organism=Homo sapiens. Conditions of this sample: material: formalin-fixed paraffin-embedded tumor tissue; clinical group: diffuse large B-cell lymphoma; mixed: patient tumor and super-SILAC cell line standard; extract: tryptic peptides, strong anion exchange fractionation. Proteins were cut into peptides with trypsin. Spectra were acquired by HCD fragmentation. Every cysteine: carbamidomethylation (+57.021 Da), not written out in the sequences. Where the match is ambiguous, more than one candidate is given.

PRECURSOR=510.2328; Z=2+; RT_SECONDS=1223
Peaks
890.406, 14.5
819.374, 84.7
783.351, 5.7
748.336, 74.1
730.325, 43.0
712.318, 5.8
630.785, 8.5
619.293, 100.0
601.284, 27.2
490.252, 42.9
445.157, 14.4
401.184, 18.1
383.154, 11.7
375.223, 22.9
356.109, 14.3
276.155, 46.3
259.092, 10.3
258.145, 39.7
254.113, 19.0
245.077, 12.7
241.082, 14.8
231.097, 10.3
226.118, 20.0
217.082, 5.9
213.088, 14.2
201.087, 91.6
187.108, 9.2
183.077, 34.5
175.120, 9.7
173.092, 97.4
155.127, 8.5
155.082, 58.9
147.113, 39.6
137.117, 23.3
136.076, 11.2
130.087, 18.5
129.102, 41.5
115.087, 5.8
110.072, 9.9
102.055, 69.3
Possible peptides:
#1 EAAEQ[+0.9840]DVEK: high, 99%
Mods: deamidation on Q5
Chemical formula: C41H66N10O20
Matched intensity: 83%
Bond coverage: 8 of 8
Protein: Large ribosomal subunit protein eL13 (RPL13, P26373)
Neutral mass: 1018.451 Da
Peak identities: y5+ (619.293) | a2+ (173.092) | b2+ (201.087) | y7+ (819.374) | y6+ (748.336) | a1+ (102.055) | y2+ (276.155) | y6-H2O+ (730.325) | y4+ (490.252) | y1-H2O+ (129.102) | y2-H2O+ (258.145) | y1+ (147.113) | b2-H2O+ (183.077) | y5-H2O+ (601.284) | y3+ (375.223) | b3-H2O+ (254.113) | y1-NH3+ (130.087) | y7-H2O++ (401.184) | EQ[+0.9840]-H2O internal (241.082) | y8+ (890.406) | AEQ[+0.9840]D internal (445.157) | Q[+0.9840]D internal (245.077) | b4-H2O+ (383.154) | EQ[+0.9840]-CO internal (231.097) | EQ[+0.9840] internal (259.092) | Q[+0.9840]D-CO internal (217.082)